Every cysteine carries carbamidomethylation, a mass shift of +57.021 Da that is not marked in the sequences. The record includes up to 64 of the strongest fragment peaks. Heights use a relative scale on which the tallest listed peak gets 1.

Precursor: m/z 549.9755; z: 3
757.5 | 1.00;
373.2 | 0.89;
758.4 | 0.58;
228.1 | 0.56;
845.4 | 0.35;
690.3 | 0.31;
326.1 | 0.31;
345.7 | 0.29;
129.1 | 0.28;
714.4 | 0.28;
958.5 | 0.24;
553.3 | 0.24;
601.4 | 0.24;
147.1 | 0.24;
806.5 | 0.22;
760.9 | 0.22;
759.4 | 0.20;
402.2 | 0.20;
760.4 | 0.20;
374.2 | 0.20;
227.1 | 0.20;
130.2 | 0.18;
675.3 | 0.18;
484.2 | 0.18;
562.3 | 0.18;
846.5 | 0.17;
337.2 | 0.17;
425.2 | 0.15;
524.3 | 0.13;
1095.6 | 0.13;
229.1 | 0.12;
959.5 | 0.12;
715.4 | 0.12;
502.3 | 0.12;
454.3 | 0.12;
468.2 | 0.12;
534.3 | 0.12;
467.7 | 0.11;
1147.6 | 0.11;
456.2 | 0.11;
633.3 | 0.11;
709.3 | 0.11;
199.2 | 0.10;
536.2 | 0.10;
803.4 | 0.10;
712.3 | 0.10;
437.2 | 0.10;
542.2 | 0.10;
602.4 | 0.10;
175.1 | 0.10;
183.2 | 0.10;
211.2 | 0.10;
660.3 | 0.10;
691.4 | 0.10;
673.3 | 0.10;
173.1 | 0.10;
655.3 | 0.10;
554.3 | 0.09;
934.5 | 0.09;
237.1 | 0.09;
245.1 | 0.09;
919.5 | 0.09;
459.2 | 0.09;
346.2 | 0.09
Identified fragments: 147.1 y(1) | 373.2 y(3) | 502.3 y(4) | 601.4 y(5) | 714.4 y(6) | 845.4 y(7) | 958.5 y(8) | 1095.6 y(9) | 655.3 y(11)++ | 712.3 y(12)++ | 760.9 y(13)++ | 454.3 b(4) | 228.1 b(4)++ | 553.3 b(5) | 690.3 b(6) | 345.7 b(6)++ | 803.4 b(7) | 402.2 b(7)++ | 934.5 b(8) | 468.2 b(8)++ | 524.3 b(9)++ | 129.1 y(1)-H2O | 484.2 y(4)-H2O | 536.2 b(5)-NH3 | 673.3 b(6)-NH3 | 437.2 b(4)-NH3 or y(11)+++ | 374.2 y(3) 13C | 554.3 b(5) 13C | 602.4 y(5) 13C | 691.4 b(6) 13C | 715.4 y(6) 13C | 846.5 y(7) 13C | 959.5 y(8) 13C
Candidates, best first:
1. KPLDVHLMIVEPEK [very high]
Mods: none | Elemental formula: C75H126N18O21S | Precursor mass error: -1.1 ppm | Backbone bonds with an ion: 12 of 13 | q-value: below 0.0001 | Source protein: Ribulose-phosphate 3-epimerase (rpe, Q111M3) | Position in protein: 67-80 | Stretches of unproven order: P12-E13

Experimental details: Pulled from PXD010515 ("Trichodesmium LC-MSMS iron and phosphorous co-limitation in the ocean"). organism=Trichodesmium erythraeum IMS101. Recorded for this sample: strain: IMS101. Enzyme: trypsin. Instrument = Orbitrap Fusion. Fragment masses are of low resolution, good to about 0.5 m/z.